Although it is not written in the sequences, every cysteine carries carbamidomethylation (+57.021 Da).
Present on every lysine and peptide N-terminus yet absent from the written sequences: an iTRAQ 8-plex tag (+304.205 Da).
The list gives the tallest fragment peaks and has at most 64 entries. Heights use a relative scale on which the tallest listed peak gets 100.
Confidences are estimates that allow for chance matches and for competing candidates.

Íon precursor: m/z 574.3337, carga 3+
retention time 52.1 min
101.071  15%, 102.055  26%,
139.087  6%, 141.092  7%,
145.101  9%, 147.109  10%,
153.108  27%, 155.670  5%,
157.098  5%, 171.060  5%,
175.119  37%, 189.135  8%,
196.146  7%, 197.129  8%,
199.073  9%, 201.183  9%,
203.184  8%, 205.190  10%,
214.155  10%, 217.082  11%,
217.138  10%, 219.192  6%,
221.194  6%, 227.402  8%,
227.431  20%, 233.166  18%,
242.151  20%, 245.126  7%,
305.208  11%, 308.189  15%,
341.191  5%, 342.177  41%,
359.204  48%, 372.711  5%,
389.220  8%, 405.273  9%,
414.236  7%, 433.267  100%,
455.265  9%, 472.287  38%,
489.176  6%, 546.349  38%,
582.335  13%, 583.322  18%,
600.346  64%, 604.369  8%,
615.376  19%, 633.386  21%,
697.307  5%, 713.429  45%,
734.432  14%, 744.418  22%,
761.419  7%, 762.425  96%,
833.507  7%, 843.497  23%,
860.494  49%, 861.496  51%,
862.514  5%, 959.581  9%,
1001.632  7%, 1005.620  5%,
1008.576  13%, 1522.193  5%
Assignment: QLSEVFIQLPSR
How sure: 99%
Chemical formula: C71[13C]7H129N20[15N]O22
Mass error: -1.9 ppm
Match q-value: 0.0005
Residues whose order the peaks leave open: P10-S11
Marked peaks:
- 175.119: y1+
- 359.204: y3+
- 472.287: y4+
- 600.346: y5+
- 713.429: y6+
- 860.494: y7+
- 959.581: y8+
- 433.267: b1+
- 546.349: b2+
- 633.386: b3+
- 762.425: b4+
- 861.496: b5+
- 1008.576: b6+
- 245.126: y2-NH3+
- 341.191: y3-H2O+
- 342.177: y3-NH3+
- 455.265: y4-NH3+
- 582.335: y5-H2O+
- 583.322: y5-NH3+
- 615.376: b3-H2O+
- 744.418: b4-H2O+
- 843.497: b5-H2O+
- 405.273: a1+
- 734.432: a4+
- 833.507: a5+
- 199.073: int SE-H2O
- 214.155: int IQ-CO
- 217.082: int SE
- 242.151: int IQ
- 389.220: int FIQ
- 101.071: imm. Q
- 102.055: imm. E

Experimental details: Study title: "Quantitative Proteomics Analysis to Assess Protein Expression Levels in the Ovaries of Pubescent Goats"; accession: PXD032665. The analysed material came from Capra hircus. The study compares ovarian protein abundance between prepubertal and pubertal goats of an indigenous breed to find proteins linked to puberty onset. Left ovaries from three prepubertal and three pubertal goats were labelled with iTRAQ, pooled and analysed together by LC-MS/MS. Sample details: strain: Anhui white goat; material: ovary; itraq mix: prepubertal and pubertal ovaries. Digestion protease: trypsin. Acquired on Q Exactive HF.